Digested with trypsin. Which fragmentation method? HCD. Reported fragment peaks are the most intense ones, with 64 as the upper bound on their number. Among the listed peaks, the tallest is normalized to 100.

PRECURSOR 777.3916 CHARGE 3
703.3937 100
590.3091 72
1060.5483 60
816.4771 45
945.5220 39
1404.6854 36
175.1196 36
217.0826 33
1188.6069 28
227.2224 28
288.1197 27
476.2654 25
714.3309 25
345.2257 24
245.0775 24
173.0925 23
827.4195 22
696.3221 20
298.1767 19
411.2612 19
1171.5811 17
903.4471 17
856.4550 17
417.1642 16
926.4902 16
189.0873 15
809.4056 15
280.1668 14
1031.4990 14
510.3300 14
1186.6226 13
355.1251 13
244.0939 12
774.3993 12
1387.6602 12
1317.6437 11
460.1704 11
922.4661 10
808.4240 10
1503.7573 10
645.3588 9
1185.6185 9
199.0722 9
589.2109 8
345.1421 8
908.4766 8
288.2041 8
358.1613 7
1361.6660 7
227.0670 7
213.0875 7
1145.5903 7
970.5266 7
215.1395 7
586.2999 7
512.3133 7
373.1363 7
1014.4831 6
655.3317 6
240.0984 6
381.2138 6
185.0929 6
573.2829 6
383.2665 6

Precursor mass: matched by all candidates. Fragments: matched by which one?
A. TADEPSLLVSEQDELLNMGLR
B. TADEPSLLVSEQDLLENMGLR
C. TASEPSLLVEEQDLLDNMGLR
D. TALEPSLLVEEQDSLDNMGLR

Option: A; peptide: TADEPSLLVSEQDELLNMGLR.

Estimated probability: 99%
Assignments: y1 175.1196, y2 288.2041, y3 345.2257, y4 476.2654, y5 590.3091, y6 703.3937, y7 816.4771, y8 945.5220, y9 1060.5483, y10 1188.6069, y11 1317.6437, y12 1404.6854, y13 1503.7573, b2 173.0925, b3 288.1197, b4 417.1642, b7 714.3309, b8 827.4195, b9 926.4902, y5-NH3 573.2829, y10-NH3 1171.5811, y10-NH3 2+ 586.2999, y12-NH3 1387.6602, y15-H2O 2+ 856.4550, b7-H2O 696.3221, b8-H2O 809.4056, b9-H2O 908.4766, internal-PS 185.0929, internal-SE-CO 189.0873, internal-SE-H2O 199.0722, internal-SE 217.0826, internal-DE-H2O 227.0670, internal-QD 244.0939, internal-DE 245.0775, internal-PSL-H2O 280.1668, internal-PSL 298.1767, internal-SEQ 345.1421, internal-EQD-H2O 355.1251, internal-DEL 358.1613, internal-EQD 373.1363, internal-PSLL 411.2612, internal-SEQD 460.1704, internal-PSLLV 510.3300
Looks chimeric with: IRELESQLSELQEDLELER [z=3] - y6 774.3993, y7 903.4471, y8 1031.4990, b10 1185.6185